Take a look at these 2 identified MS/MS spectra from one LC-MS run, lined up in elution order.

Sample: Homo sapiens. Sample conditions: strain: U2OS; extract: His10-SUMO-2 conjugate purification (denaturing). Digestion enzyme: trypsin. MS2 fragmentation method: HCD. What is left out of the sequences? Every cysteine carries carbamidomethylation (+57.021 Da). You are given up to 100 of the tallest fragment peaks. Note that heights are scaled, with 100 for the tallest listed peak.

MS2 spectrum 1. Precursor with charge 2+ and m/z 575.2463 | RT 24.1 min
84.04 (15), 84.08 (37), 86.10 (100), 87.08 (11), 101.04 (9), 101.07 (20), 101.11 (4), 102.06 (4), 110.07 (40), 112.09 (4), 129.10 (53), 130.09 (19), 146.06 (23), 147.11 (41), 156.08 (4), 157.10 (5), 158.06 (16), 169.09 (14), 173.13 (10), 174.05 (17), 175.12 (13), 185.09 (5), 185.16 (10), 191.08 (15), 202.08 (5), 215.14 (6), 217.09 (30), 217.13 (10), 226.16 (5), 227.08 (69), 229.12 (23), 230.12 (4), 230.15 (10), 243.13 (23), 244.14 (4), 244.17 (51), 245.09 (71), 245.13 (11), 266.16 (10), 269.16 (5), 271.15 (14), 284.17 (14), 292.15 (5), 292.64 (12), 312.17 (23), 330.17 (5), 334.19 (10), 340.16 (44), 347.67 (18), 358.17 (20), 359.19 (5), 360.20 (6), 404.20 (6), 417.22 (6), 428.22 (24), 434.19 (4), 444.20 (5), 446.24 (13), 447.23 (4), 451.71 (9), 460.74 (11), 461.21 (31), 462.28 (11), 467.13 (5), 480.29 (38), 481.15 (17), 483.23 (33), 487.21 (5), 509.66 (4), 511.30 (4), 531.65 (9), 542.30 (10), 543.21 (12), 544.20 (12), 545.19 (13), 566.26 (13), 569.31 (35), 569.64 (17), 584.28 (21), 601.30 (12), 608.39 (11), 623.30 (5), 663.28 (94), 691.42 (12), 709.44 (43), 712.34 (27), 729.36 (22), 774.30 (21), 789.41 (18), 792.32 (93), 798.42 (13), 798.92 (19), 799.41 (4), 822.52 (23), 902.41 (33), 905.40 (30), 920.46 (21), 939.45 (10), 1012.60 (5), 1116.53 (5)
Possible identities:
#1 [+43.0058]-GGSLESDGCPK: high
From protein: Methyl-CpG-binding protein 2 (MECP2, P51608)
Location: 421-431
Order not fixed by the main ion series: S6-D7
Peak annotations:
  84.04 imm(E-H2O)
  84.08 imm(K-NH3)
  86.10 imm(L/I)
  101.04 b(1)
  101.11 imm(K)
  102.06 imm(E)
  129.10 y(1)-H2O
  130.09 y(1)-NH3
  147.11 y(1)
  158.06 b(2)
  217.09 a(3)
  226.16 y(2)-H2O
  227.08 b(3)-H2O
  244.17 y(2)
  245.09 b(3)
  340.16 b(4)-H2O
  358.17 b(4)
  404.20 y(3)
  444.20 y(8)-H2O²⁺
  461.21 y(4)
  487.21 b(5)
  663.28 y(6)
  774.30 y(7)-H2O
  792.32 y(7)
  905.40 y(8)

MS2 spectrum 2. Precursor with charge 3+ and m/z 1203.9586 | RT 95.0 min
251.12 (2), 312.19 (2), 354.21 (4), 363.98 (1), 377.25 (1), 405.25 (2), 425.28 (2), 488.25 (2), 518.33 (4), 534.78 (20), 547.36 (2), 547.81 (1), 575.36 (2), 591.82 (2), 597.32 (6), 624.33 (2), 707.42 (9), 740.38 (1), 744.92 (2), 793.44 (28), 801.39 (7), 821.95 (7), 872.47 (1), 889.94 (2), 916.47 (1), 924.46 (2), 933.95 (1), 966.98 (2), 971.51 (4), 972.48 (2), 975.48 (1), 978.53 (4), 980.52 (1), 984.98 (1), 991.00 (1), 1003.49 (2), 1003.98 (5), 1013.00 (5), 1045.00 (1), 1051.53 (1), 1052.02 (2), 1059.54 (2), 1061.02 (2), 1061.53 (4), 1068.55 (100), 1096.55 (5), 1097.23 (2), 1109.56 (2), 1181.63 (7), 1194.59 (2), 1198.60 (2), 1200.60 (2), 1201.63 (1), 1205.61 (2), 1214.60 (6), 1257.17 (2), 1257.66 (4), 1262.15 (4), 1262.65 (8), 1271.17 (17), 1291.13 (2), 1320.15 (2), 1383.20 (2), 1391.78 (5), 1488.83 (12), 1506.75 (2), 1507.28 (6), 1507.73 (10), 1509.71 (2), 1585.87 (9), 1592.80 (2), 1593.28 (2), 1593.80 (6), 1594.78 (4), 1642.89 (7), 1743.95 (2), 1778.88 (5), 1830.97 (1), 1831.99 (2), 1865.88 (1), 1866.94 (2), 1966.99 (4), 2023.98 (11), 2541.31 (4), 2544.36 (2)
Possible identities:
#1 TPLLGDGPRAPFNQEGQSTGPPPLIPGLGQQGAQGR as its M+1 isotope: fairly high
From protein: pre-mRNA 3' end processing protein WDR33 (WDR33, Q9C0J8)
Location: 907-942
Order not fixed by the main ion series: T1-L3, G5-D6, G7-A10, P11-E15, G16-Q17, P23-L24, G27-L28, G29-Q31, G32-R36
Peak annotations:
  312.19 b(3)
  405.25 PPPL internal
  425.28 b(4)
  488.25 y(5)
  518.33 PPPLI internal
  534.78 y(11)²⁺
  575.36 PPLIPG internal
  597.32 b(6)
  744.92 y(15)²⁺
  793.44 y(16)²⁺
  801.39 y(8)
  821.95 y(17)²⁺
  872.47 y(18)²⁺
  889.94 b(17)²⁺
  924.46 b(18)-H2O²⁺
  971.51 y(10)
  975.48 b(19)-NH3²⁺
  978.53 b(10)
  1003.49 b(20)-H2O²⁺
  1003.98 b(20)-NH3²⁺
  1051.53 y(11)-NH3
  1052.02 b(21)-H2O²⁺
  1061.02 b(21)²⁺
  1061.53 b(21)²⁺ M+1
  1068.55 y(11)
  1109.56 b(22)²⁺
  1181.63 y(12)
  1205.61 b(12)-NH3
  1214.60 b(24)²⁺
  1262.15 b(25)-H2O²⁺
  1262.65 b(25)-NH3²⁺
  1271.17 b(25)²⁺
  1391.78 y(14)
  1488.83 y(15)
  1506.75 y(30)²⁺
  1585.87 y(16)
  1592.80 y(32)²⁺
  1593.80 b(15)
  1642.89 y(17)
  1743.95 y(18)
  1778.88 b(17)
  1830.97 y(19)
  1831.99 y(19) M+1
  1865.88 b(18)
  1966.99 b(19)
  2023.98 b(20)
  2541.31 b(25)